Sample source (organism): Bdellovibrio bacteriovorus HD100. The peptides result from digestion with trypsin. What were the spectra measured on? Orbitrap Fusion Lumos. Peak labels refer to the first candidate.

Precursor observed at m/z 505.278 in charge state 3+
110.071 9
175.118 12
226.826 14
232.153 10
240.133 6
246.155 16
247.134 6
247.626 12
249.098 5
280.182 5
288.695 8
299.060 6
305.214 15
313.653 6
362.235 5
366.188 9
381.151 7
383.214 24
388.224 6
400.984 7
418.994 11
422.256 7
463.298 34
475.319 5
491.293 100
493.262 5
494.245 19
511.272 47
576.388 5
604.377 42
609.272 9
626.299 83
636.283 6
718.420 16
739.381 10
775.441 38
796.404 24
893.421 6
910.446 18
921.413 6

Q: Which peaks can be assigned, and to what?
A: y1 +R at 175.118 | y2 +A at 246.155 | y3 +H at 383.214 | y4 +Q at 511.272 | y5 +D at 626.299 | y5^2 at 313.653 | y6 +I at 739.381 | y7 +G at 796.404 | y8 +N at 910.446 | b1 +(tmtpro)-W at 491.293 | b2 +L at 604.377 | b3 +N at 718.420 | b4 +G at 775.441 | y3-NH3 at 366.188 | y4-H2O at 493.262 | y4-NH3 at 494.245 | y4-NH3^2 at 247.626 | y5-NH3 at 609.272 | y8-NH3 at 893.421 | a1 at 463.298 | int. DQH at 381.151 | imm H at 110.071 | intact tag at 305.214

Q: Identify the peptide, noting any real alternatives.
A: (tmtpro)-WLNGIDQHAR (prob. 99%)

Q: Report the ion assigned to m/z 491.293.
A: For m/z 491.293, the assignment is b1: the first residue (W), charge 1+.

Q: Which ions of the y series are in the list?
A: y1, y2, y3, y4, y5, y6, y7 and y8.

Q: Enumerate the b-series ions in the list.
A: b1, b2, b3 and b4.

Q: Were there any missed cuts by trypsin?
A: Zero.